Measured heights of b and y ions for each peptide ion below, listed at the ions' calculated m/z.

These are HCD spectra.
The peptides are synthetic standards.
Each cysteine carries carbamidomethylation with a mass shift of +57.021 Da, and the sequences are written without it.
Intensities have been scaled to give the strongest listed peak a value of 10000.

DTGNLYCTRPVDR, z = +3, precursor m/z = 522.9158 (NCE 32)
175.12 : 1801 [y1] / 217.08 : 1300 [b2] / 321.69 : 100 [y5^2+] / 372.21 : 400 [y6^2+] / 388.15 : 300 [b4] /
452.23 : 2200 [y7^2+] / 486.27 : 800 [y4] / 501.23 : 200 [b5] / 533.76 : 5898 [y8^2+] / 590.30 : 3301 [y9^2+] /
639.30 : 300 [b11^2+] / 647.32 : 2200 [y10^2+] / 675.83 : 10000 [y11^2+]

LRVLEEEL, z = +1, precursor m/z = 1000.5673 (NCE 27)
270.19 : 800 [b2] / 369.26 : 400 [b3] / 482.34 : 300 [b4] / 611.39 : 2600 [b5] / 632.31 : 300 [y5] /
740.43 : 2500 [b6] / 869.47 : 2700 [b7] / 887.48 : 10000 [y7]

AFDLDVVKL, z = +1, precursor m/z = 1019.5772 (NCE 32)
219.11 : 2200 [b2] / 260.20 : 4299 [y2] / 334.14 : 6699 [b3] / 359.27 : 2100 [y3] / 447.22 : 1700 [b4] /
458.33 : 1100 [y4] / 562.25 : 10000 [b5] / 573.36 : 900 [y5] / 661.32 : 8999 [b6] / 760.39 : 1000 [b7]

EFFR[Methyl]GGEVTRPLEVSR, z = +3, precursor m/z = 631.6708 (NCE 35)
175.12 : 3799 [y1] / 262.15 : 800 [y2] / 277.12 : 1200 [b2] / 350.70 : 1300 [y6^2+] / 361.22 : 1700 [y3] /
479.28 : 200 [y8^2+] / 490.26 : 1300 [y4] / 528.81 : 3999 [y9^2+] / 597.31 : 3401 [b10^2+] / 603.35 : 1300 [y5] /
621.84 : 1000 [y11^2+] / 650.35 : 10000 [y12^2+] / 700.40 : 9800 [y6] / 702.38 : 500 [b12^2+] / 766.90 : 5601 [b13^2+] /
816.43 : 1400 [b14^2+] / 837.39 : 3999 [b7] / 859.95 : 2500 [b15^2+] / 936.46 : 1200 [b8] / 1037.51 : 300 [b9]

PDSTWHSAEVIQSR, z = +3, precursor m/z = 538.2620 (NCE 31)
175.12 : 800 [y1] / 213.09 : 3601 [b2] / 252.15 : 300 [y4^2+] / 262.15 : 900 [y2] / 300.12 : 800 [b3] /
362.66 : 3401 [b6^2+] / 390.21 : 2800 [y3] / 401.17 : 400 [b4] / 406.17 : 2800 [b7^2+] / 441.69 : 600 [b8^2+] /
503.29 : 4700 [y4] / 506.21 : 2500 [b9^2+] / 513.77 : 4800 [y9^2+] / 555.75 : 500 [b10^2+] / 587.25 : 300 [b5] /
602.36 : 3899 [y5] / 606.81 : 1500 [y10^2+] / 657.33 : 800 [y11^2+] / 700.85 : 5098 [y12^2+] / 724.30 : 500 [b6] /
731.40 : 4800 [y6] / 758.36 : 9502 [y13^2+] / 802.44 : 5298 [y7] / 882.37 : 200 [b8] / 889.47 : 10000 [y8] /
1011.42 : 800 [b9] / 1026.53 : 2400 [y9] / 1110.49 : 500 [b10] / 1212.61 : 300 [y10]

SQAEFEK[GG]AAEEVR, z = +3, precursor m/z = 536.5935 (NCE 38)
175.12 : 1899 [y1] / 216.10 : 4600 [b2] / 274.19 : 3601 [y2] / 287.14 : 1100 [b3] / 403.23 : 1899 [y3] /
416.18 : 400 [b4] / 458.75 : 700 [y7^2+] / 532.27 : 3601 [y4] / 563.25 : 200 [b5] / 596.80 : 200 [y9^2+] /
603.31 : 7998 [y5] / 661.32 : 100 [y10^2+] / 674.35 : 10000 [y6] / 692.29 : 100 [b6] / 916.48 : 2700 [y7] /
1045.53 : 1400 [y8] / 1192.60 : 900 [y9]

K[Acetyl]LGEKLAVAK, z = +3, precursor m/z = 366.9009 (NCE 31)
147.11 : 7900 [y1] / 171.11 : 2400 [b3^2+] / 218.15 : 10000 [y2] / 284.20 : 4199 [b2] / 315.22 : 1300 [y6^2+] /
317.22 : 4099 [y3] / 341.22 : 3301 [b3] / 388.26 : 7900 [y4] / 391.74 : 400 [b7^2+] / 408.25 : 4600 [y8^2+] /
464.79 : 1899 [y9^2+] / 470.26 : 1899 [b4] / 501.34 : 4800 [y5] / 598.36 : 1600 [b5] / 629.43 : 3401 [y6] /
711.44 : 700 [b6] / 758.48 : 500 [y7] / 782.48 : 1500 [b7] / 815.50 : 1600 [y8]

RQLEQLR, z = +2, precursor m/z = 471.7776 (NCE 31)
175.12 : 10000 [y1] / 264.15 : 500 [b4^2+] / 285.17 : 1100 [b2] / 288.20 : 1100 [y2] / 328.18 : 500 [b5^2+] /
384.72 : 600 [b6^2+] / 398.25 : 2600 [b3] / 416.26 : 3899 [y3] / 527.29 : 8101 [b4] / 545.30 : 2000 [y4] /
655.35 : 8999 [b5] / 658.39 : 5098 [y5] / 768.44 : 5298 [b6] / 786.45 : 9302 [y6]

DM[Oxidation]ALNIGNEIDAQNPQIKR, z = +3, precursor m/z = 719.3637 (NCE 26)
175.12 : 900 [y1] / 263.07 : 2600 [b2] / 334.11 : 3101 [b3] / 378.23 : 2500 [y6^2+] / 447.19 : 1000 [b4] /
561.23 : 1000 [b5] / 591.83 : 300 [y10^2+] / 656.35 : 200 [y11^2+] / 674.32 : 1700 [b6] / 731.34 : 400 [b7] /
741.89 : 2200 [y13^2+] / 755.45 : 10000 [y6] / 798.43 : 1200 [y14^2+] / 855.45 : 2900 [y15^2+] / 883.51 : 1200 [y7] /
911.99 : 1200 [y16^2+] / 947.51 : 1801 [y17^2+] / 954.55 : 1000 [y8] / 974.42 : 1000 [b9] / 1069.57 : 2200 [y9] /
1087.51 : 400 [b10] / 1182.66 : 600 [y10] / 1482.77 : 400 [y13]

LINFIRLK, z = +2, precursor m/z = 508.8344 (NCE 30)
147.11 : 200 [y1] / 227.18 : 2000 [b2] / 260.20 : 200 [y2] / 338.73 : 100 [y5^2+] / 341.22 : 800 [b3] /
395.75 : 1700 [y6^2+] / 416.30 : 500 [y3] / 452.29 : 1600 [y7^2+] / 488.29 : 200 [b4] / 529.38 : 1300 [y4] /
676.45 : 1899 [y5] / 757.47 : 300 [b6] / 790.49 : 10000 [y6] / 870.56 : 200 [b7] / 903.58 : 700 [y7]

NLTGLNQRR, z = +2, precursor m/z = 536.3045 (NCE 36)
175.12 : 10000 [y1] / 228.13 : 8979 [b2] / 287.16 : 408 [y4^2+] / 329.18 : 1837 [b3] / 331.22 : 612 [y2] /
343.71 : 612 [y5^2+] / 372.22 : 2041 [y6^2+] / 386.20 : 1021 [b4] / 422.74 : 5713 [y7^2+] / 459.28 : 816 [y3] /
479.28 : 4082 [y8^2+] / 499.29 : 408 [b5] / 573.32 : 1224 [y4] / 686.41 : 816 [y5] / 743.43 : 3469 [y6] /
844.47 : 6328 [y7] / 897.49 : 2654 [b8]

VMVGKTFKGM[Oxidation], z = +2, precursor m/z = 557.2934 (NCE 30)
231.12 : 10000 [b2] / 330.18 : 900 [b3] / 364.19 : 400 [y6^2+] / 387.21 : 100 [b4] / 392.70 : 1500 [y7^2+] /
442.24 : 7100 [y8^2+] / 474.77 : 400 [b9^2+] / 507.76 : 5601 [y9^2+] / 515.30 : 300 [b5] / 599.29 : 2500 [y5] /
727.38 : 800 [y6] / 784.40 : 7300 [y7] / 883.47 : 7998 [y8] / 1014.51 : 900 [y9]